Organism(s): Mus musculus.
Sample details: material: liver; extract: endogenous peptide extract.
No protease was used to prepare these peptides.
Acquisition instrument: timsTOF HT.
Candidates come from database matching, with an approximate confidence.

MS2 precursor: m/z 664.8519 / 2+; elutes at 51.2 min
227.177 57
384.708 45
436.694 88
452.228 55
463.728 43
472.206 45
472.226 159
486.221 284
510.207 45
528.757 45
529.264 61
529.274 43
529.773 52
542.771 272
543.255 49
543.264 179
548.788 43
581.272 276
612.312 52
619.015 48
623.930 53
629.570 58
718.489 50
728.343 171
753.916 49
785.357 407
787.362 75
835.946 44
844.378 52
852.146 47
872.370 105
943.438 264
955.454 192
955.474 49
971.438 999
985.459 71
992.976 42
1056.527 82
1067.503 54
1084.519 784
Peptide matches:
1. VTNHEFGWLLL (99%)
Chemical formula: C64H93N15O16 | Monoisotopic mass: 1327.6925 Da | Matched intensity: 62% | Cleavages seen: 6 of 10
Ion assignments: b(4) = 452.228, b(5) = 581.272, b(6) = 728.343, b(7) = 785.357, b(8) = 971.438, b(8)^2+ = 486.221, b(9) = 1084.519, b(9)^2+ = 542.771, y(2)-H2O = 227.177, b(9)-NH3 = 1067.503, a(9) = 1056.527